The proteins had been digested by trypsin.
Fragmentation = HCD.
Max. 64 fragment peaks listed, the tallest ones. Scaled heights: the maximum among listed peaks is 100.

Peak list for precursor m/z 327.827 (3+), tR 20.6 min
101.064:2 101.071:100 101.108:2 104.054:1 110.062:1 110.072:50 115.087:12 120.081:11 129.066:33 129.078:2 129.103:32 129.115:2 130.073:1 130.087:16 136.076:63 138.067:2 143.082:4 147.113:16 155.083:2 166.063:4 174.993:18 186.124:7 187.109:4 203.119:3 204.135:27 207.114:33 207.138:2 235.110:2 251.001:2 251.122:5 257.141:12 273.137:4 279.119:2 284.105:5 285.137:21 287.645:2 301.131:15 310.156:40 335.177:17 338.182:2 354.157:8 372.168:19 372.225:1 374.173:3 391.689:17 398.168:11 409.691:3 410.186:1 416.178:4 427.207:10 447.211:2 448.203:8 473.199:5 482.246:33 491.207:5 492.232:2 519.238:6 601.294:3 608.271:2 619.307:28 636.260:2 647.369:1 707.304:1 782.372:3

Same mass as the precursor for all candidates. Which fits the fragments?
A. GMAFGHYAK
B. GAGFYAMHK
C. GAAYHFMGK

Answer: C

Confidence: 99%
Interpreted peaks:
m/z 101.071: a2
m/z 136.076: imm. Y
m/z 110.072: imm. H
m/z 310.156: y5^2+
m/z 207.114: int(AY-CO)
m/z 129.066: b2
m/z 482.246: y4
m/z 129.103: y1-H2O
m/z 619.307: y5
m/z 204.135: y2
m/z 285.137: int(HF)
m/z 372.168: int(AYH)
m/z 391.689: y6^2+
m/z 335.177: y3
m/z 147.113: y1
m/z 130.087: y1-NH3
m/z 301.131: int(YH)
m/z 257.141: int(HF-CO)
m/z 115.087: int(AA-CO)
m/z 120.081: imm. F
m/z 427.207: y7^2+
m/z 448.203: int(YHF)
m/z 186.124: y2-H2O
m/z 519.238: int(AYHF)
m/z 251.122: int(FM-CO)
m/z 473.199: int(HFMG)
m/z 273.137: int(YH-CO)
m/z 187.109: y2-NH3
m/z 143.082: int(AA)
m/z 416.178: int(HFM)
m/z 782.372: y6
m/z 235.110: int(AY)
m/z 279.119: int(FM)
m/z 101.108: imm. K
m/z 104.054: imm. M